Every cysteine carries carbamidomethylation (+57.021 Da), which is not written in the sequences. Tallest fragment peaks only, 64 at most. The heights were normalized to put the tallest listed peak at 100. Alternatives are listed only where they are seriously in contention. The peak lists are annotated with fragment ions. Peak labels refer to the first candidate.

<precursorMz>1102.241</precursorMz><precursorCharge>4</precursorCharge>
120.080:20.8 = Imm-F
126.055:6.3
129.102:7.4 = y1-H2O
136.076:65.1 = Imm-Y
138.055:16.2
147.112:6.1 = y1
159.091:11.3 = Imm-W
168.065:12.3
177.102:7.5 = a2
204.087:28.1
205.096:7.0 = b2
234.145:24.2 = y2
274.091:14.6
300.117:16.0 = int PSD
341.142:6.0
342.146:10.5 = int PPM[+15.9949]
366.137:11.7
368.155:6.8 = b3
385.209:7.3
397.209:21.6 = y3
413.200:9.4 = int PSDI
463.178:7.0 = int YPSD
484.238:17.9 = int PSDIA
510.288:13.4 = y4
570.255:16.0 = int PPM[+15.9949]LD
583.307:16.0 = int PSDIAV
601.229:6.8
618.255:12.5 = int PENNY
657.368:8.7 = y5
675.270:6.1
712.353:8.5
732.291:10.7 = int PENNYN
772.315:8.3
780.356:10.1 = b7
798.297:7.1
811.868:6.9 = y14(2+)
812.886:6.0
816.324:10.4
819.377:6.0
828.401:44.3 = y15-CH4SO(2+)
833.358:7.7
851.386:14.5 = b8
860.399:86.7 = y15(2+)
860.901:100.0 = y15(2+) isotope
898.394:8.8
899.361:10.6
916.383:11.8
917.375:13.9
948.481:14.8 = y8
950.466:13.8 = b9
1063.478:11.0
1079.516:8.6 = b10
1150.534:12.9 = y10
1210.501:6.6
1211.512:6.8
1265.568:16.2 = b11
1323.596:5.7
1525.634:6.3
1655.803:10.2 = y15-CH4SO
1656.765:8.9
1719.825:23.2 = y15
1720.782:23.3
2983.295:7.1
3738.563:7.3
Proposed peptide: GFYPSDIAVEWESSGQPENNYNTTPPM[+15.9949]LDSDGSFFLYSK
Posterior probability: 90%
Backbone bonds with an ion: 16 of 38; From protein: Immunoglobulin heavy constant gamma 3 (IGHG3, P01860); Measured neutral mass: 4404.935 Da

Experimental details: The origin of the sample is Homo sapiens. Sample details: material: L-PRF conditioned medium; extract: conditioned medium, 3 kDa ultrafiltration. The digesting enzyme was trypsin. Instrument: LTQ Orbitrap Elite; fragmentation: HCD.